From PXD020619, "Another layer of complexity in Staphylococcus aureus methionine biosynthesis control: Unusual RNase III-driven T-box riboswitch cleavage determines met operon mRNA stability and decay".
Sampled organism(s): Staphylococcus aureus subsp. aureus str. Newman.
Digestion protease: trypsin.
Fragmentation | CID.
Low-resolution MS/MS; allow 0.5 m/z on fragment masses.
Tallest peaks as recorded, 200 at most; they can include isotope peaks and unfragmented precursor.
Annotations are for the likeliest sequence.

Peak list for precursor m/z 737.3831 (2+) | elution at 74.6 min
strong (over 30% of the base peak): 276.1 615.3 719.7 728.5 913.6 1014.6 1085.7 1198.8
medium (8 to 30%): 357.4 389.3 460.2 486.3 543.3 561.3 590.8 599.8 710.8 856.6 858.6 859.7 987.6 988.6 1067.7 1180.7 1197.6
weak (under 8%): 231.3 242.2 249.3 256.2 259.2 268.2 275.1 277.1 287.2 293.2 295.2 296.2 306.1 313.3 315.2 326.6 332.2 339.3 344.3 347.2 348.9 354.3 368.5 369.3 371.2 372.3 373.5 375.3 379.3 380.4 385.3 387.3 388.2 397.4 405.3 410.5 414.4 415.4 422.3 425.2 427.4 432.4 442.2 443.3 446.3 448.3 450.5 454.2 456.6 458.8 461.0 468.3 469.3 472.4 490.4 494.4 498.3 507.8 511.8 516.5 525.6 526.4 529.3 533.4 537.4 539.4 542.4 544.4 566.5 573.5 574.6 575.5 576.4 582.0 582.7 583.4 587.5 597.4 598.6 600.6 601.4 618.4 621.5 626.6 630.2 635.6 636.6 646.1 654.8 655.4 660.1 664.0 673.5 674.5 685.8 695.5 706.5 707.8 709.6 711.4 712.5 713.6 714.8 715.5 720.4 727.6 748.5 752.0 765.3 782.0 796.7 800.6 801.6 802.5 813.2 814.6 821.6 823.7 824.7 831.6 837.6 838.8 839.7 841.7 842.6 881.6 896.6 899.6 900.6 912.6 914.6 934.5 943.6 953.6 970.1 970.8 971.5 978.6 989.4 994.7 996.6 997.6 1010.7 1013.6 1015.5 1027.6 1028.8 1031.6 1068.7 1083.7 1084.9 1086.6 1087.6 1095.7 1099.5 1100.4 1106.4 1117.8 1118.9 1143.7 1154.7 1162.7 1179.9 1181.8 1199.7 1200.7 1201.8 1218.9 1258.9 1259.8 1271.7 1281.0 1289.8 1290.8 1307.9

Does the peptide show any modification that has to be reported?
Yes. Modification entry: a heavy SILAC label on R13.

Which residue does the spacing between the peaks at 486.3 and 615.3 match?
A difference of 129.0 is observed; it matches glutamate (E), residue mass 129.0.

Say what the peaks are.
256.2 y2 +AR(+10); 357.4 y3 +T; 486.3 y4 +E; 615.3 y5 +E; 856.6 y7 +QL; 913.6 y8 +G; 1014.6 y9 +T; 507.8 y9++; 1085.7 y10 +A; 1198.8 y11 +L; 599.8 y11++; 664.0 y12++ +Q; 276.1 b2 +FQ; 389.3 b3 +L; 460.2 b4 +A; 561.3 b5 +T; 618.4 b6 +G; 859.7 b8 +QL; 988.6 b9 +E; 1117.8 b10 +E; 468.3 y4-H2O; 597.4 y5-H2O; 711.4 y6-NH3; 896.6 y8-NH3; 996.6 y9-H2O; 1180.7 y11-H2O; 259.2 b2-NH3; 1271.7 b12-H2O; 543.3 b5-H2O or y10++; 461.0 b4 isotope; 469.3 y4-H2O isotope; 712.5 y6-NH3 isotope; 914.6 y8 isotope; 989.4 b9 isotope; 1015.5 y9 isotope; 1086.6 y10 isotope; 1118.9 b10 isotope; 1181.8 y11-H2O isotope; 1199.7 y11 isotope

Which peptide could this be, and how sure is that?
FQLATGQLEETAR(+10), probability 0.99

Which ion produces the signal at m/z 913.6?
The peak at m/z 913.6 belongs to y8, i.e. the last 8 residues (GQLEETAR), charge 1+.

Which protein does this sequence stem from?
Large ribosomal subunit protein uL29 (rpmC, P66172), residues 30 to 42.

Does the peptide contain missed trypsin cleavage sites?
Zero missed sites.